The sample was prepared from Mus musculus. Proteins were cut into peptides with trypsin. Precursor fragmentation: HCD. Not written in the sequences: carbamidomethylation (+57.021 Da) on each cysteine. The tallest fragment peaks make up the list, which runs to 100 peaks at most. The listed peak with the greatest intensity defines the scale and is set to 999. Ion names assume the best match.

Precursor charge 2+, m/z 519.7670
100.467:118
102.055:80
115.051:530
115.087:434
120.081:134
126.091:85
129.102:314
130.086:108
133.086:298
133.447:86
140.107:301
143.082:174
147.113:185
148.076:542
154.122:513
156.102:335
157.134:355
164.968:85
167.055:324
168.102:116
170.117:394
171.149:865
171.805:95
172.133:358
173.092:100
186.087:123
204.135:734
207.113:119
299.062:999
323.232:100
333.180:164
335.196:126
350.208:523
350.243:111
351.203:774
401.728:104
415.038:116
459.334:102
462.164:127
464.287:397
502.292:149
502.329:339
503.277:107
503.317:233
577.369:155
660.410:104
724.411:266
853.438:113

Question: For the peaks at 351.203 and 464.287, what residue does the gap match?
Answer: That is a gap of 113.084, so it matches leucine or isoleucine (L/I) (residue mass 113.084).

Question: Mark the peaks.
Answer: 147.11 y1 +K, 204.14 y2 +G, 351.20 y3 +F, 464.29 y4 +L, 577.37 y5 +L, 724.41 y6 +M[+15.9949], 853.44 y7 +E, 115.05 b1 +[+43.0058]-A, 186.09 b2 +A, 462.16 b4 +EM[+15.9949], 129.10 y1-18, 130.09 y1-17, 660.41 y6-64, 102.06 E immonium, 120.08 F immonium

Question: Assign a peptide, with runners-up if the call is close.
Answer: [+43.0058]-AAEM[+15.9949]LLFGK - 0.85; else other - 0.15

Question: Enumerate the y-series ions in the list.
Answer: y1, y2, y3, y4, y5, y6 and y7.

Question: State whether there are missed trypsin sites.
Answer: Missed sites: 0.